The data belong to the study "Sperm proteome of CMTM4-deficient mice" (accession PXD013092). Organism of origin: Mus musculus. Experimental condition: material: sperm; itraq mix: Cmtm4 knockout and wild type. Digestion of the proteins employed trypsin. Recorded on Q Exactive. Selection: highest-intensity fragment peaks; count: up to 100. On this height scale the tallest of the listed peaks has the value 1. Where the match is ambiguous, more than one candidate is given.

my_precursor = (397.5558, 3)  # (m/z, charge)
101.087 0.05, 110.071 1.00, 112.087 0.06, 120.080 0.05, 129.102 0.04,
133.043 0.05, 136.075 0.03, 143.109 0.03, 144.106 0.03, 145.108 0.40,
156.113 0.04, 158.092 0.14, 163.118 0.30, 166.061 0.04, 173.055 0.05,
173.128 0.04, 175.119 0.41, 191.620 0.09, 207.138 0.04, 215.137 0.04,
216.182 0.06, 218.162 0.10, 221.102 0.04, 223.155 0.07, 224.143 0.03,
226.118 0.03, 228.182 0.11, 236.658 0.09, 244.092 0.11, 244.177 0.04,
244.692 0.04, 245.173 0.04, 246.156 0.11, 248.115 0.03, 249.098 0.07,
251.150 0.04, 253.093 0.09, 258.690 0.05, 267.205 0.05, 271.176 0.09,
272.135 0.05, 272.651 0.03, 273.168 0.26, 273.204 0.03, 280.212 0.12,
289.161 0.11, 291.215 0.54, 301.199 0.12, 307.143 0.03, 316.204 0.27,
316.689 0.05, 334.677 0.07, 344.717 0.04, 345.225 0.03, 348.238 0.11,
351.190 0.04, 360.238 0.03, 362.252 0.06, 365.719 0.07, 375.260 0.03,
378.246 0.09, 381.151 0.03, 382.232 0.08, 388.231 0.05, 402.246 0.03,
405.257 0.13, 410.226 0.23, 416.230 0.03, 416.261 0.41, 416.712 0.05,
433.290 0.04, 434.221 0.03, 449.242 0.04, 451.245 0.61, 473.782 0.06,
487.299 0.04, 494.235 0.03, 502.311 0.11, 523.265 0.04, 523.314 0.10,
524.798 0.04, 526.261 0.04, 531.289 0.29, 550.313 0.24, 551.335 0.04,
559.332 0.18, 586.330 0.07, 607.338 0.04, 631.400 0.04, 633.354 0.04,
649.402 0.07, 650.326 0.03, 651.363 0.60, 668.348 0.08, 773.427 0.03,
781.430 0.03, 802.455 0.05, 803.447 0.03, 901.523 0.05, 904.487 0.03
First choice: (+144.10)-QHIHDGALR
Assignment confidence: 99%
Other contenders: none close
Chemical formula: C48[13C]3H83N18[15N]O14
Mass error: +1.5 ppm
Intensity explained: 37%
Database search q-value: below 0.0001
Source protein: Mannosyl-oligosaccharide glucosidase (Mogs, Q80UM7)
Taxon: Mus musculus
Peaks accounted for: 175.119 y1, 416.261 y4, 531.289 y5, 668.348 y6, 334.677 y6^2, 781.430 y7, 273.168 b1, 410.226 b2, 523.314 b3, 416.712 b6^2, 158.092 y1-17, 271.176 y2-17, 245.173 a1, 382.232 a2, 244.092 DGA internal, 381.151 HDGA internal, 110.071 Imm-H, 112.087 Imm-R-17, 145.108 tag ion